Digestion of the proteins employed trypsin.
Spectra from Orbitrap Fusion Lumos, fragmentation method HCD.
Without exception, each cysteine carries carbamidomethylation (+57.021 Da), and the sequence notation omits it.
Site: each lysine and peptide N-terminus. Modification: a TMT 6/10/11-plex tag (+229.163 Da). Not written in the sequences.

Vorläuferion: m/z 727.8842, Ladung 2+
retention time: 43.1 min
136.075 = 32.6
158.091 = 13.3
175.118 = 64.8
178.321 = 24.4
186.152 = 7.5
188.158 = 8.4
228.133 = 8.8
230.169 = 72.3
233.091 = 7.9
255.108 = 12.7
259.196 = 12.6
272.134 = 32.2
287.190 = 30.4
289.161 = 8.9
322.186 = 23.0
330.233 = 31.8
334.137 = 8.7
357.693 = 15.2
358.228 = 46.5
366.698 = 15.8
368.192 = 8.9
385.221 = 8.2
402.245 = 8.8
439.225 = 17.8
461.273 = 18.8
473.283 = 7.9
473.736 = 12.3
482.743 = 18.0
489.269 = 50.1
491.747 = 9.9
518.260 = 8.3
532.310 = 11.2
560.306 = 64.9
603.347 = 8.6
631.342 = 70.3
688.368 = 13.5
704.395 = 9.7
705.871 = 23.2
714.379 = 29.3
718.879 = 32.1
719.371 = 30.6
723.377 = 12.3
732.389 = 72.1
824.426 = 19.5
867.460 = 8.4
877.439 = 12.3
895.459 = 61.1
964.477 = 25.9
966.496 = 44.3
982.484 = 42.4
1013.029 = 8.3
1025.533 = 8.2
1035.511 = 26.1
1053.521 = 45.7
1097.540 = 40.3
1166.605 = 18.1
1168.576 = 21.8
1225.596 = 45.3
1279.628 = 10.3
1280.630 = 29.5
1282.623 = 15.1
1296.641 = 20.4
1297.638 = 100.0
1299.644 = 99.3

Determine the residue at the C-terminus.
Arginine, symbol R.

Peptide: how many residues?
Its length is 12 residues.

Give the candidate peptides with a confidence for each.
GAMAATYSALNR
Certainty: 0.99

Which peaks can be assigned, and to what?
136.075 immonium Y
158.091 y(1)-NH3
175.118 y(1)
228.133 int. LN
230.169 intact tag
259.196 a(1)
272.134 y(2)-NH3
287.190 b(1)
289.161 y(2)
330.233 a(2)
358.228 b(2)
385.221 y(3)-NH3
402.245 y(3)
439.225 y(8)-H2O^2
461.273 a(3)
473.283 y(4)
489.269 b(3)
532.310 a(4)
560.306 b(4)
603.347 a(5)
631.342 b(5)
704.395 a(6)
714.379 b(6)-H2O
718.879 p-H2O^2
719.371 p-NH3^2
723.377 y(6)
732.389 b(6)
824.426 y(7)
867.460 a(7)
877.439 b(7)-H2O
895.459 b(7)
964.477 b(8)-H2O
966.496 y(9)
982.484 b(8)
1025.533 a(9)
1035.511 b(9)-H2O
1053.521 b(9)
1097.540 y(10)
1166.605 b(10)
1168.576 y(11)

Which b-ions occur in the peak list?
b1, b2, b3, b4, b5, b6, b7, b8, b9 and b10.

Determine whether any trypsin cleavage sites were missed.
No.

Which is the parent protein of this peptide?
Ribosomal protein S6 kinase alpha-3 (RPS6KA3, P51812), residues 701 to 712.

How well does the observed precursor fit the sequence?
Since the calculated m/z is 727.8848, the error works out to -0.8 ppm.